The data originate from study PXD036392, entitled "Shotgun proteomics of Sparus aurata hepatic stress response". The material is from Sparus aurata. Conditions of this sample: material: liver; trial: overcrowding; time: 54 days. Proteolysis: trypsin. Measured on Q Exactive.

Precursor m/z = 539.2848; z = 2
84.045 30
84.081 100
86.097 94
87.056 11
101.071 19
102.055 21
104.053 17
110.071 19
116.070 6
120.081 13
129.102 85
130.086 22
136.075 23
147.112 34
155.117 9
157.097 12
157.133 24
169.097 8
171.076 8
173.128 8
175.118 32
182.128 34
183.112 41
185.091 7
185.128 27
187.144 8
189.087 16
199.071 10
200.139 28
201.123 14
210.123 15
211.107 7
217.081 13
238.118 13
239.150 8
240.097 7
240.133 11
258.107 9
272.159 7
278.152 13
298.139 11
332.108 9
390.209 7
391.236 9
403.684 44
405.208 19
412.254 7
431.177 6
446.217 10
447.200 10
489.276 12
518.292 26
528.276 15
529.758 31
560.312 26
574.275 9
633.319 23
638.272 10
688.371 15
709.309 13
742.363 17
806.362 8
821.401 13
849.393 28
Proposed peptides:
1. KQSVEDIMK [0.99]
Modifications: none
Chemical formula: C45H80N12O16S
Taxon: Sparus aurata
Residues whose order the peaks leave open: K1-Q2, S3-D6
Peaks accounted for:
y1: 147.112
y2: 278.152
y3: 391.236
y7: 821.401
y1-18: 129.102
y1-17: 130.086
b2-18: 239.150
b2-17: 240.133
immonium E-18: 84.045
immonium K-17: 84.081
immonium L/I: 86.097
immonium Q: 101.071
immonium E: 102.055
immonium M: 104.053
Likely also present: QVSEDLTER (2+, m/z 538.76): y1 175.118, y3 405.208, y4 518.292, y5 633.319, y7 849.393